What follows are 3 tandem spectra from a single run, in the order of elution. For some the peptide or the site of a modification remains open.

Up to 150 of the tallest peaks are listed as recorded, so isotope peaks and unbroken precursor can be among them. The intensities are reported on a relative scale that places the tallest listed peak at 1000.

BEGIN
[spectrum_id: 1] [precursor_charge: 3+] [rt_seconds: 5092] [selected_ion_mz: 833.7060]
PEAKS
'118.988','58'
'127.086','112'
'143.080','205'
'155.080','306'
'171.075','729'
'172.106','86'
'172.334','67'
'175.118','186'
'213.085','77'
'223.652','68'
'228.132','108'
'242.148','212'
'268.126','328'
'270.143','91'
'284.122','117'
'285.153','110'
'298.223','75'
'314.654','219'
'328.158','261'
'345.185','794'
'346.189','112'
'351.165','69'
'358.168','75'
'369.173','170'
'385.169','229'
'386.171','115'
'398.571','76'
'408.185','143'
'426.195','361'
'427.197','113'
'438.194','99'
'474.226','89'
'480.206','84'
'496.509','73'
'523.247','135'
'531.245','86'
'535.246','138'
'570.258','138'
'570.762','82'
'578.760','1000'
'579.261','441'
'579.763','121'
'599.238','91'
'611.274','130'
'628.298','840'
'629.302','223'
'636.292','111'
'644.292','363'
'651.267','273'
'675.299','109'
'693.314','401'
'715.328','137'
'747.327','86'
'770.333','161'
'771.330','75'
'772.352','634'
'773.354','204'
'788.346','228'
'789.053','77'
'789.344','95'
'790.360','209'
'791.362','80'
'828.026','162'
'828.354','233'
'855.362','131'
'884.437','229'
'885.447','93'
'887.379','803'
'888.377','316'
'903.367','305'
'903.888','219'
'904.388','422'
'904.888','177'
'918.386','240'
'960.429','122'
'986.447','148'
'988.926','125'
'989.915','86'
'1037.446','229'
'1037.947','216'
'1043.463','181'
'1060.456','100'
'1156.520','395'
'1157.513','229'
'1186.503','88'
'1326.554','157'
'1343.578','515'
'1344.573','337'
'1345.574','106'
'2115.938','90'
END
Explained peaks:
y1: 175.118
y3: 345.185
y4: 474.226
y5: 531.245
y6: 628.298
y6^2+: 314.654
y7: 715.328
y7^2+: 358.168
y8: 772.352
y9: 887.379
y10: 986.447
y11: 1043.463
y12: 1156.520
y12^2+: 578.760
y16^2+: 770.333
y18^2+: 855.362
y19^2+: 903.888
y21^2+: 988.926
y22^2+: 1037.446
b4: 369.173
b5: 426.195
b6: 523.247
b7: 636.292
b8: 693.314
b9: 790.360
b11: 960.429
b15: 1343.578
y3-NH3: 328.158
y6-NH3: 611.274
b4-H2O: 351.165
b5-H2O: 408.185
b8-H2O: 675.299
b15-NH3: 1326.554
a3: 228.132
parent-NH3^3+: 828.026
int. GP-CO: 127.086
int. P(ox)G-CO: 143.080
int. GP: 155.080
int. P(ox)G: 171.075
int. PD: 213.085
int. GPP(ox): 268.126
int. P(ox)GV: 270.143
int. PGE: 284.122
int. P(ox)GVD: 385.169
int. P(ox)GPP(ox)G: 438.194
int. PP(ox)GPD: 480.206
int. PP(ox)GPP(ox)G: 535.246
y3 isotope: 346.189
int. P(ox)GVD isotope: 386.171
b5 isotope: 427.197
y12^2+ isotope: 579.261
y12^2+ 2nd isotope: 579.763
y6 isotope: 629.302
y8 isotope: 773.354
b9 isotope: 791.362
parent-NH3^3+ isotope: 828.354
y9 isotope: 888.377
y19^2+ isotope: 904.388
y19^2+ 2nd isotope: 904.888
y22^2+ isotope: 1037.947
b15 isotope: 1344.573
b15 2nd isotope: 1345.574
Peptide candidates: {"TGPP(ox)GPP(ox)GPP(ox)GPDGNP(ox)GVDGSPGEP(ox)GR": "70%"}
Observed mass: 2498.096 Da

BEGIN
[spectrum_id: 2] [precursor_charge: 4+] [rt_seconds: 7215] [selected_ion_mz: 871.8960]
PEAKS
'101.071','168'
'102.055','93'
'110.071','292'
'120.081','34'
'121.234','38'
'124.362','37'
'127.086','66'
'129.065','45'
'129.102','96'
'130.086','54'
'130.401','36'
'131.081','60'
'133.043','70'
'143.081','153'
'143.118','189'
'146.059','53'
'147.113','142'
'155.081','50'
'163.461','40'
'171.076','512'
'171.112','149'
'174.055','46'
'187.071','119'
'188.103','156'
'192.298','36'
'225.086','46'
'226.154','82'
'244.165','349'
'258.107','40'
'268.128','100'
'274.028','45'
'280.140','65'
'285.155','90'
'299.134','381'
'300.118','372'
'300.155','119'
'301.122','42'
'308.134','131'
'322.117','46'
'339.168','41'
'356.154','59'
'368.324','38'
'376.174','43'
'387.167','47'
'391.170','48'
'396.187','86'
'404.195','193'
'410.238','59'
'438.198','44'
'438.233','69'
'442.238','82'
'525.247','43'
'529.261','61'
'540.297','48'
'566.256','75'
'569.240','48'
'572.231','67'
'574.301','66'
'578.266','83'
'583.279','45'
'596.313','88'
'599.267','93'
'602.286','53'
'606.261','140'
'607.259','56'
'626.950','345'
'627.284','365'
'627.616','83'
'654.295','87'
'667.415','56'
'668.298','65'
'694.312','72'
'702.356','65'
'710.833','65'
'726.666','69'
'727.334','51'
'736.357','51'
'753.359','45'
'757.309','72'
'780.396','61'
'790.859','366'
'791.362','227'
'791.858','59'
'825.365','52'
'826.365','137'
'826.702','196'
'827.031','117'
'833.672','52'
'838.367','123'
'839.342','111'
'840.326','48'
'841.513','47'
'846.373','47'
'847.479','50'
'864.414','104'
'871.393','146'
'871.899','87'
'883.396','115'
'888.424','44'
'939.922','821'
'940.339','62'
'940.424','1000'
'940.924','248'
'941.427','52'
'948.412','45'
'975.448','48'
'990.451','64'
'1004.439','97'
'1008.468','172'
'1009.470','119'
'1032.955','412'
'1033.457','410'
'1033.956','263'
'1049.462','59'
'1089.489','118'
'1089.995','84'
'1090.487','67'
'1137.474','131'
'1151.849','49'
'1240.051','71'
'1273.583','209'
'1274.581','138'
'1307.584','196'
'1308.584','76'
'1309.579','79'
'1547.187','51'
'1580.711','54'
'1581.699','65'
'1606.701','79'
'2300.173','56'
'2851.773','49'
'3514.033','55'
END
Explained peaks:
y1: 147.113
y2: 244.165
y3: 404.195
y5: 574.301
y6: 702.356
y8: 888.424
y9: 975.448
y12: 1273.583
y15: 1580.711
y15^2+: 790.859
y17^2+: 883.396
y18^2+: 939.922
y18^3+: 626.950
y19^2+: 1004.439
y20^2+: 1032.955
y21^2+: 1089.489
y21^3+: 726.666
y24^3+: 826.365
b2: 171.112
b5: 438.233
b8: 736.357
b9: 864.414
b11: 1008.468
b14: 1307.584
y1-H2O: 129.102
y1-NH3: 130.086
y2-H2O: 226.154
y3-NH3: 387.167
y16-NH3^2+: 846.373
b11-H2O: 990.451
a2: 143.118
a5: 410.238
parent^4+: 871.899
int. GP-CO: 127.086
int. P(ox)G-CO: 143.081
int. GP: 155.081
int. P(ox)G: 171.076
int. GE: 187.071
int. EQ: 258.107
int. P(ox)GP: 268.128
int. P(ox)GQ: 299.134
int. P(ox)GE: 300.118
int. GEI: 300.155
int. P(ox)GH: 308.134
int. GQP(ox)G: 356.154
int. PP(ox)GQ: 396.187
int. P(ox)GPP(ox)G: 438.198
int. P(ox)GPP(ox)GQ: 566.256
int. P(ox)GQSGE: 572.231
int. P(ox)GEIGE: 599.267
int. P(ox)GQP(ox)GH: 606.261
immonium Q: 101.071
immonium E: 102.055
immonium H: 110.071
immonium C(cam): 133.043
int. P(ox)GE isotope: 301.122
int. P(ox)GQP(ox)GH isotope: 607.259
y18^3+ isotope: 627.284
y18^3+ 2nd isotope: 627.616
y15^2+ isotope: 791.362
y15^2+ 2nd isotope: 791.858
y24^3+ isotope: 826.702
y24^3+ 2nd isotope: 827.031
y18^2+ isotope: 940.424
y18^2+ 2nd isotope: 940.924
y18^2+ 3rd isotope: 941.427
b11 isotope: 1009.470
y20^2+ isotope: 1033.457
y20^2+ 2nd isotope: 1033.956
y21^2+ isotope: 1089.995
y21^2+ 2nd isotope: 1090.487
y12 isotope: 1274.581
b14 isotope: 1308.584
b14 2nd isotope: 1309.579
Peptide candidates: {"GLP(ox)GPP(ox)GQQGSP(ox)GEIGEP(ox)GQP(ox)GHP(ox)GQSGEQGIC(cam)PK": "65%"}
Observed mass: 3483.555 Da

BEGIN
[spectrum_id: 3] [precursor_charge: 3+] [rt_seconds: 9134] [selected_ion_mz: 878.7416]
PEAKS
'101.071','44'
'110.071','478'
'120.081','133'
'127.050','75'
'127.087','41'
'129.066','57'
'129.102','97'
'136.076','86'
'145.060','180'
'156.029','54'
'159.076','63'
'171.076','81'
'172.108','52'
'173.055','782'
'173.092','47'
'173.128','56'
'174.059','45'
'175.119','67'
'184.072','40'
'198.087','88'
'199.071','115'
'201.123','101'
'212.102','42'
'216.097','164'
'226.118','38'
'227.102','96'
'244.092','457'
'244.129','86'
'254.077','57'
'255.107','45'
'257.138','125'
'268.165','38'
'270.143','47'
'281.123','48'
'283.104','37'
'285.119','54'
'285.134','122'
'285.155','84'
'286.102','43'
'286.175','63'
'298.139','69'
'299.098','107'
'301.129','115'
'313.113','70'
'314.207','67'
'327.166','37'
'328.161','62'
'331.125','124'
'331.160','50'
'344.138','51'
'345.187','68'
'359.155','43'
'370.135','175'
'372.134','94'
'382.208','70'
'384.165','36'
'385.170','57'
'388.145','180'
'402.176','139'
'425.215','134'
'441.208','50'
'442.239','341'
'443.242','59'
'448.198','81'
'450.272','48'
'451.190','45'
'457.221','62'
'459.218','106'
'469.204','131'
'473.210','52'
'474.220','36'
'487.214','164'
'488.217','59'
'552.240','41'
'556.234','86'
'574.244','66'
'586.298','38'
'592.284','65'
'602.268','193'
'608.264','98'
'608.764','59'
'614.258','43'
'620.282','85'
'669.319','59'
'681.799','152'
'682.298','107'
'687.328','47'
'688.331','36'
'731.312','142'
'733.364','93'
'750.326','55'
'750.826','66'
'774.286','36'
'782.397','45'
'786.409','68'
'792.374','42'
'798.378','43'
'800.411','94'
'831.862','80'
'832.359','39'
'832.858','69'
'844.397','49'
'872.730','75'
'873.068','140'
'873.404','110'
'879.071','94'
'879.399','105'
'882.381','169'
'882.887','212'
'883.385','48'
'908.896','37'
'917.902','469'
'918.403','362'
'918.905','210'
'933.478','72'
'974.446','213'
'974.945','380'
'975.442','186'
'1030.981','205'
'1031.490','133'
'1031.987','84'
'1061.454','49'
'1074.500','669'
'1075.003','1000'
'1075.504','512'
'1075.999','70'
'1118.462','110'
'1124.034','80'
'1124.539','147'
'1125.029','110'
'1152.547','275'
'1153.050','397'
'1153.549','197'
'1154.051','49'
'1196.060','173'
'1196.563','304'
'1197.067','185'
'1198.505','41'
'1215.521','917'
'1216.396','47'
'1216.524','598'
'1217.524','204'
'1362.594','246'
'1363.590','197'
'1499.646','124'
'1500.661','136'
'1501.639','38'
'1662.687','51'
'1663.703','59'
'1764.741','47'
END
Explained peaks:
y1: 175.119
y3: 345.187
y4: 442.239
y5: 602.268
y6: 731.312
y7: 844.397
y9: 1061.454
y10: 1118.462
y11: 1215.521
y11^2+: 608.264
y12: 1362.594
y12^2+: 681.799
y13: 1499.646
y13^2+: 750.326
y14^2+: 831.862
y15^2+: 882.381
y16^2+: 917.902
y17^2+: 974.446
y18^2+: 1030.981
y19^2+: 1074.500
y20^2+: 1124.034
y21^2+: 1152.547
y22^2+: 1196.060
b2: 173.055
b3: 244.092
b4: 331.125
b5: 388.145
b6: 487.214
b7: 574.244
b8: 687.328
b9: 800.411
y3-NH3: 328.161
y4-NH3: 425.215
y11-NH3: 1198.505
y16-H2O^2+: 908.896
b4-H2O: 313.113
b5-H2O: 370.135
b6-H2O: 469.204
b7-H2O: 556.234
b8-H2O: 669.319
b9-H2O: 782.397
a2: 145.060
a3: 216.097
a6: 459.218
parent-H2O^3+: 872.730
parent-NH3^3+: 873.068
int. GA-CO: 101.071
int. GA: 129.066
int. AS: 159.076
int. P(ox)G: 171.076
int. AT: 173.092
int. SL-CO: 173.128
int. SL: 201.123
int. PGG: 212.102
int. SGV-H2O: 226.118
int. SGV: 244.129
int. HF-CO: 257.138
int. LAT-H2O: 268.165
int. HF: 285.134
int. LAT: 286.175
int. YH: 301.129
int. SLL: 314.207
int. SGVS: 331.160
int. PGGC(cam): 372.134
int. TYH-H2O: 384.165
int. TYH: 402.176
int. YHF: 448.198
int. ATYH: 473.210
int. PGGC(cam)IE: 614.258
immonium H: 110.071
immonium F: 120.081
immonium Y: 136.076
b2 isotope: 174.059
y4 isotope: 443.242
b6 isotope: 488.217
y11^2+ isotope: 608.764
y12^2+ isotope: 682.298
b8 isotope: 688.331
y13^2+ isotope: 750.826
y14^2+ isotope: 832.359
y14^2+ 2nd isotope: 832.858
parent-NH3^3+ isotope: 873.404
y15^2+ isotope: 882.887
y15^2+ 2nd isotope: 883.385
y16^2+ isotope: 918.403
y16^2+ 2nd isotope: 918.905
y17^2+ isotope: 974.945
y17^2+ 2nd isotope: 975.442
y18^2+ isotope: 1031.490
y18^2+ 2nd isotope: 1031.987
y19^2+ isotope: 1075.003
y19^2+ 2nd isotope: 1075.504
y19^2+ 3rd isotope: 1075.999
y20^2+ isotope: 1124.539
y21^2+ isotope: 1153.050
y21^2+ 2nd isotope: 1153.549
y21^2+ 3rd isotope: 1154.051
y22^2+ isotope: 1196.563
y22^2+ 2nd isotope: 1197.067
y11 isotope: 1216.524
y11 2nd isotope: 1217.524
y12 isotope: 1363.590
y13 isotope: 1500.661
Peptide candidates: {"DGASGVSLLATYHFPGGC(cam)IEC(cam)PP(ox)GR": "75%"}
Observed mass: 2633.203 Da

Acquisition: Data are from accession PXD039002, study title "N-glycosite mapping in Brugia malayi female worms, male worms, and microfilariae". Organism of origin: Brugia malayi. Experimental condition: material: whole worms; time: adult male; treatment: PNGase F deglycosylation in 18O water; extract: total tryptic peptides (no enrichment). Digestion was done with trypsin. The mass spectrometer was Q Exactive.